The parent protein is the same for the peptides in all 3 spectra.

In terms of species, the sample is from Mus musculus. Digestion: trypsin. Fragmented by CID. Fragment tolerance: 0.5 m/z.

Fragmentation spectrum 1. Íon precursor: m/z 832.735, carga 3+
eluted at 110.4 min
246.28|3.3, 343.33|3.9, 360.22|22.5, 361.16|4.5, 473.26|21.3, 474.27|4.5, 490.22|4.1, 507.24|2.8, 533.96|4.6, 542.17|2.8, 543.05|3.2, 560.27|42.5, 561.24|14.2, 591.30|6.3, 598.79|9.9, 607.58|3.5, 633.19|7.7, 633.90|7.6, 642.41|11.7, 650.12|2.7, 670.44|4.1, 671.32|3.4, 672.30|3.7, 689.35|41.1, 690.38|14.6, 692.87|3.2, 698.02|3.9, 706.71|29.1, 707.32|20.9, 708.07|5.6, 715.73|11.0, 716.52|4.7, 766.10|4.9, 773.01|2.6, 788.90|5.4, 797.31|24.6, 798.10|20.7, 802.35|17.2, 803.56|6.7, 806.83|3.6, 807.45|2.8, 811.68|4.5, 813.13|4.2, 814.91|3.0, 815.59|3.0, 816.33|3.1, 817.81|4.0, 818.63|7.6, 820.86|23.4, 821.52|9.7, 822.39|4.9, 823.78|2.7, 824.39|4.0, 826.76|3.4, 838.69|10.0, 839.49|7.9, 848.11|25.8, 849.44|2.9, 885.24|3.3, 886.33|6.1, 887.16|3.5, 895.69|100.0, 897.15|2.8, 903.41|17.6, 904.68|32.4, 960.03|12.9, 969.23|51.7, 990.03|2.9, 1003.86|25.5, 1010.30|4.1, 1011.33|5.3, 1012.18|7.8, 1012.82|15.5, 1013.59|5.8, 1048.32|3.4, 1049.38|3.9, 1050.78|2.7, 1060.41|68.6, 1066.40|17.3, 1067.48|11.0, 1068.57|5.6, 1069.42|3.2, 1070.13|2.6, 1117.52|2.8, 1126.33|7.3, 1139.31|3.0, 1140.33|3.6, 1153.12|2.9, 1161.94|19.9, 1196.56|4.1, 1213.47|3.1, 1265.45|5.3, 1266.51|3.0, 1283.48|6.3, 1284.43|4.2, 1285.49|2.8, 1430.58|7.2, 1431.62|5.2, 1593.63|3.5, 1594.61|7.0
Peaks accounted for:
360.22: y3
361.16: y3 M+1
473.26: y4
474.27: y4 M+1
490.22: b2
560.27: y5
561.24: y5 M+1
591.30: b3
642.41: b10²⁺
672.30: y6-NH3
689.35: y6
690.38: y6 M+1
706.71: b11-H2O²⁺
715.73: b11²⁺
797.31: b12²⁺
802.35: y7
838.69: b13-H2O²⁺
848.11: b13²⁺
895.69: b14-H2O²⁺
903.41: y8
904.68: b14²⁺
960.03: b15-H2O²⁺
969.23: b15²⁺
1003.86: y18²⁺
1012.82: b16²⁺
1060.41: b17-H2O²⁺ or b17-NH3²⁺
1066.40: y9
1067.48: y9 M+1
1161.94: b19²⁺
1196.56: b9
1283.48: b10
1284.43: b10 M+1
1430.58: b11
1431.62: b11 M+1
1593.63: b12
Proposed sequence: [+229.1629]-LFTSDGC[+57.0215]EGSFYTLESLNAR 99%

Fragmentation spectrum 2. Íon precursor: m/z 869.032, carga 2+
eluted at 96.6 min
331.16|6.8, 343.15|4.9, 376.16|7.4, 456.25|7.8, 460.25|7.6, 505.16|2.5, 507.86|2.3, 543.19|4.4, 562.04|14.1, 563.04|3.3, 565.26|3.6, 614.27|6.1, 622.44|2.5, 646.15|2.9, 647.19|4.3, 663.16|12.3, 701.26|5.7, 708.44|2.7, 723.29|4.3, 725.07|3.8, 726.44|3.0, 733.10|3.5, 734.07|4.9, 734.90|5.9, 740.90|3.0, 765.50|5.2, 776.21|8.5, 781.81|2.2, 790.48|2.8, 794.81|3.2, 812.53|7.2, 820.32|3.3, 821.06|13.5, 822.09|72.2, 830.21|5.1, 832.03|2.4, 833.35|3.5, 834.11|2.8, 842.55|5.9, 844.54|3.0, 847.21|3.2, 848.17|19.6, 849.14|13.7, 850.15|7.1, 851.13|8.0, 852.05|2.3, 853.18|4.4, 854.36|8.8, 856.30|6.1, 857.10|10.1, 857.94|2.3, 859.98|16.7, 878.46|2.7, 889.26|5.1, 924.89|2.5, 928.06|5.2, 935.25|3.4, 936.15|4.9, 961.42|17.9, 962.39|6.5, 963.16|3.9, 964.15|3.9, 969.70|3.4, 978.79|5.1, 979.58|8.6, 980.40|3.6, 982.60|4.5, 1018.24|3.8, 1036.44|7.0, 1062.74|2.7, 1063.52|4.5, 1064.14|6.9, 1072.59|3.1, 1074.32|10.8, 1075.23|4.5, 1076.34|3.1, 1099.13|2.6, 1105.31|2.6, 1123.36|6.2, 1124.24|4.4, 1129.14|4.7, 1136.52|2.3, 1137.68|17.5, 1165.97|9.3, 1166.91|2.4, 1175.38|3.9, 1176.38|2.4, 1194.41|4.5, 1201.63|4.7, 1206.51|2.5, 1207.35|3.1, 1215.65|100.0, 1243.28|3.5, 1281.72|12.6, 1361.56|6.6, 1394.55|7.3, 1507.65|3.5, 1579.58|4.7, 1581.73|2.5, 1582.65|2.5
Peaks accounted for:
343.15: b1
376.16: y1
456.25: b2
505.16: y2
543.19: b3
562.04: y3
563.04: y3 M+1
614.27: b4
646.15: y4-NH3
663.16: y4
701.26: b5
776.21: y5
830.21: b6-H2O
848.17: b6
849.14: b6 M+1
859.98: precursor-H2O²⁺
889.26: y6
961.42: b7
962.39: b7 M+1
1036.44: y7
1074.32: b8
1075.23: b8 M+1
1123.36: y8
1124.24: y8 M+1
1175.38: b9
1194.41: y9
1281.72: y10
1361.56: b11
1394.55: y11
Proposed sequence: [+229.1629]-LLSASFLLTGEK[+229.1629] 99%

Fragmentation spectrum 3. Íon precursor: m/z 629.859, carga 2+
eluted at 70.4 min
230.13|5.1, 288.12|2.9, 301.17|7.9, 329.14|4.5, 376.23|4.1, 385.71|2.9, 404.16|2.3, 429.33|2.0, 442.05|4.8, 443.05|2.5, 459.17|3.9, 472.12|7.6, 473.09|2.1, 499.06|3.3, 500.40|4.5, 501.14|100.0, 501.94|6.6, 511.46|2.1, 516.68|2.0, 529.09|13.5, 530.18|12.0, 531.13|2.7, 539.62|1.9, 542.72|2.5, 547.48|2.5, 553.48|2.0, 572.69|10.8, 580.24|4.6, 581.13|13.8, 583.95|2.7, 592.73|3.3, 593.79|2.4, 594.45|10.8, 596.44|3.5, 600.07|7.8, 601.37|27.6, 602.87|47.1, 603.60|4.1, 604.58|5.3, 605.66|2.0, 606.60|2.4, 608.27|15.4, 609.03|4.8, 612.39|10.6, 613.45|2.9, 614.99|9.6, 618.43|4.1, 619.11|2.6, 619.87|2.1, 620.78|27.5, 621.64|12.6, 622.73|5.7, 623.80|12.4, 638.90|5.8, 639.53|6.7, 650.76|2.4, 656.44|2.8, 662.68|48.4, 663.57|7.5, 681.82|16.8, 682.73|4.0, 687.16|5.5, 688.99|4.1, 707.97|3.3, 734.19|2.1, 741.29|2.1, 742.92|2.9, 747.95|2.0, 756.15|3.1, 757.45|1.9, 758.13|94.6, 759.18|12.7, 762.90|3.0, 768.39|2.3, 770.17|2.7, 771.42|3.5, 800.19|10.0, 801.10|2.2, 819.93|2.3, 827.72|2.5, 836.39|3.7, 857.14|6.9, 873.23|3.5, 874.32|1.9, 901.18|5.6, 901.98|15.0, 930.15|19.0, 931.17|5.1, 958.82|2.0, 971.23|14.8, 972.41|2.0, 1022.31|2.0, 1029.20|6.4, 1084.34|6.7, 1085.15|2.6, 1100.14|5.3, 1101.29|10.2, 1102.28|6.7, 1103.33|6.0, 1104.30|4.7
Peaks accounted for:
329.14: b1
442.05: y4-NH3
459.17: y4
501.14: b3
501.94: b3 M+1
620.78: precursor-H2O²⁺
687.16: b4
758.13: y6
759.18: y6 M+1
800.19: b5
801.10: b5 M+1
857.14: b6
873.23: y7
874.32: y7 M+1
930.15: y8
931.17: y8 M+1
971.23: b7
972.41: b7 M+1
1084.34: b8
1085.15: b8 M+1
Proposed sequence: [+229.1629]-VGDWLGNIR 99%

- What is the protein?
  Huntingtin (Htt, P42859).